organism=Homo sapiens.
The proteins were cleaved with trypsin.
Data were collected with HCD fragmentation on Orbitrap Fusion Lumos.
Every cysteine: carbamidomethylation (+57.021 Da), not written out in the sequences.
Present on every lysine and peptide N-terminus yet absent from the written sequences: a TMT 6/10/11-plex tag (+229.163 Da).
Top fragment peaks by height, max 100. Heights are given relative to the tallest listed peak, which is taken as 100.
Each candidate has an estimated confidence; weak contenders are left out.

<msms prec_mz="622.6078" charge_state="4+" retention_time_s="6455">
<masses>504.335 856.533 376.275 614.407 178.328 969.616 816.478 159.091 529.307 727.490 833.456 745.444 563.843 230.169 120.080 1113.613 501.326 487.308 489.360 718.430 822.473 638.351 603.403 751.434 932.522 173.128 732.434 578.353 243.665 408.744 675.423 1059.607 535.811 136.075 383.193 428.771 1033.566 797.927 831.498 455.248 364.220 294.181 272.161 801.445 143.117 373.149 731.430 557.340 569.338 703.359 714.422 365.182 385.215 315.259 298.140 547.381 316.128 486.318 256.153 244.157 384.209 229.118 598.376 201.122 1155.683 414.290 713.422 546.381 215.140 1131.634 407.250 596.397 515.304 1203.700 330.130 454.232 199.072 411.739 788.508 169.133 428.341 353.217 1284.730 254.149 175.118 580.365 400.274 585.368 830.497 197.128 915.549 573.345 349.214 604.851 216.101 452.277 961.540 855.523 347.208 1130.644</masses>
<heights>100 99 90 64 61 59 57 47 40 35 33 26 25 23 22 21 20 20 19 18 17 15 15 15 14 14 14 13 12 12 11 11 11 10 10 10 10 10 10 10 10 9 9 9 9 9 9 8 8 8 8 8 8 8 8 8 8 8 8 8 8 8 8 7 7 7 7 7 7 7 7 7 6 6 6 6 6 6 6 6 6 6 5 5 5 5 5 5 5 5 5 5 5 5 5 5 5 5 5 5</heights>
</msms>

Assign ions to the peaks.
376.275 is y1, 504.335 is y2, 603.403 is y3, 718.430 is y4, 833.456 is y5, 932.522 is y6, 1033.566 is y7, 400.274 is b2, 501.326 is b3, 614.407 is b4, 727.490 is b5, 856.533 is b6, 969.616 is b7, 1155.683 is b8, 1284.730 is b9, 487.308 is y2-NH3, 244.157 is y2-NH3(2+), 596.397 is b4-H2O, 173.128 is int(TV-CO), 197.128 is int(LT-H2O), 201.122 is int(TV), 215.140 is int(LT), 254.149 is int(GLT-H2O), 272.161 is int(GLT), 316.128 is int(WE), 330.130 is int(VDD), 373.149 is int(WEG), 159.091 is immonium W, 230.169 is intact tag

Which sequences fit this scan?
GLTLIELWEGLTVDDVQK, probability 0.99

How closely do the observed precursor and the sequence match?
Computed m/z 622.6082, giving -0.7 ppm error.

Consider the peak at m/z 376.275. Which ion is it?
m/z 376.275 is assigned as y1, that is, the last residue (K), charge 1+.

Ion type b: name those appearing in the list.
b2, b3, b4, b5, b6, b7, b8 and b9.